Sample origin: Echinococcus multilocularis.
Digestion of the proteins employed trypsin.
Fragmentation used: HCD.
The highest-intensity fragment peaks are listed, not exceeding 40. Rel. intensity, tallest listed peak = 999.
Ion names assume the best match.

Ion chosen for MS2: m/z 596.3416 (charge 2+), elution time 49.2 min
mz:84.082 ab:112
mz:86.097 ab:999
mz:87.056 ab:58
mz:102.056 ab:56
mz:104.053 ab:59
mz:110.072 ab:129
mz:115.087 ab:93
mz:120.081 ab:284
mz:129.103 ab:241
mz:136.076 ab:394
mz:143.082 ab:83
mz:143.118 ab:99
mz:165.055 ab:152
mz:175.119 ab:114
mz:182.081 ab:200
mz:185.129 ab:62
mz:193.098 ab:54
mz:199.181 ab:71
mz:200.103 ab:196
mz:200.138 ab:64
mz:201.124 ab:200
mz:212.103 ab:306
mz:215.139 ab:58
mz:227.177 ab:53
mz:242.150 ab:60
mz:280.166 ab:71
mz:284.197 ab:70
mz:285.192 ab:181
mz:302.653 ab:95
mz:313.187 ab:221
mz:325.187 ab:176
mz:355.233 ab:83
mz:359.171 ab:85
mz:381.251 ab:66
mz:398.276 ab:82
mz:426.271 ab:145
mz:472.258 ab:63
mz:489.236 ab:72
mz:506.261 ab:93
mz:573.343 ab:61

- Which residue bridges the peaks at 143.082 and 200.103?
  With a residue mass of 57.021, glycine (G) matches the gap of 57.021.

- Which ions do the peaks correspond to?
  y1 = 182.081 | y4 = 506.261 | b2 = 143.082 | b3 = 200.103 | b4 = 313.187 | b5 = 426.271 | y4-NH3 = 489.236 | a2 = 115.087 | a4 = 285.192 | a5 = 398.276 | LI-CO internal = 199.181 | PN internal = 212.103 | LI internal = 227.177 | AGL internal = 242.150 | GLI internal = 284.197 | PNL internal = 325.187 | AGLI internal = 355.233 | FPN internal = 359.171 | IFPN internal = 472.258 | imm L/I = 86.097 | imm N = 87.056 | imm F = 120.081 | imm Y = 136.076

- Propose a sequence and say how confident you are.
  * AAGLIIFPNLY [confident, 99%]

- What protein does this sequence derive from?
  Endonuclease (EmuJ_000100500, A0A087VYH6), residues 290 to 300.

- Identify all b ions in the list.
  b2, b3, b4 and b5.

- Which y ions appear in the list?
  y1 and y4.

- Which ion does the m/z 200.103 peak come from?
  m/z 200.103 is labelled b3, which refers to the first 3 residues (AAG), charge 1+.